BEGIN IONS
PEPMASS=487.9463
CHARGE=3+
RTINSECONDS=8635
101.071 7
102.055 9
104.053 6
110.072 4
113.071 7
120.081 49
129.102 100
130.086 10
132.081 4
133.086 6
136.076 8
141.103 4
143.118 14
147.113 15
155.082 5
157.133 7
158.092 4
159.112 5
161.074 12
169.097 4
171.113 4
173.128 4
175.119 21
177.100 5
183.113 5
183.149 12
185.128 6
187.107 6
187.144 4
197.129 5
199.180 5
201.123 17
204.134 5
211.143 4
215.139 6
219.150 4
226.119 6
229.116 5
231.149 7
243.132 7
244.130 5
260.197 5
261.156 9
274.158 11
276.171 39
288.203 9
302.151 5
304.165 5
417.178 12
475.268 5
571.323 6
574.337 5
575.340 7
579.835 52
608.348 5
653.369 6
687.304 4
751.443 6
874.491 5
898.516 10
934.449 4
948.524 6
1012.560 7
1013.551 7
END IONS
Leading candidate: (cam)-VFPISRPSLFNK
How sure: 85%
Modified residues: carbamidomethylation on the N-terminus | Molecular formula: C69H108N18O17 | Monoisotopic mass: 1460.8140 Da | Mass error: +2.1 ppm | Matched intensity: 53% | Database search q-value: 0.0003 | Order taken from the database: P3-I4, S5-F10
Matched peaks:
a1+: 129.10
y10++: 579.84
F immonium: 120.08
a2+: 276.17
internal IS: 201.12
y1+: 147.11
internal PI-CO: 183.15
y1-NH3+: 130.09
y2+: 261.16
y8+: 948.52
y11++: 653.37
y10-NH3++: 571.32
y2-NH3+: 244.13
internal IS-H2O: 183.11
b2+: 304.17
internal PI: 211.14
internal IS-CO: 173.13

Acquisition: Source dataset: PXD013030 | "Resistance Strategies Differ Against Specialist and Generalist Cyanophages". Sample conditions: organism: Synechococcus; treatment: cyanophage infection. Protein cleavage by trypsin. Run on Q Exactive, fragmented with HCD.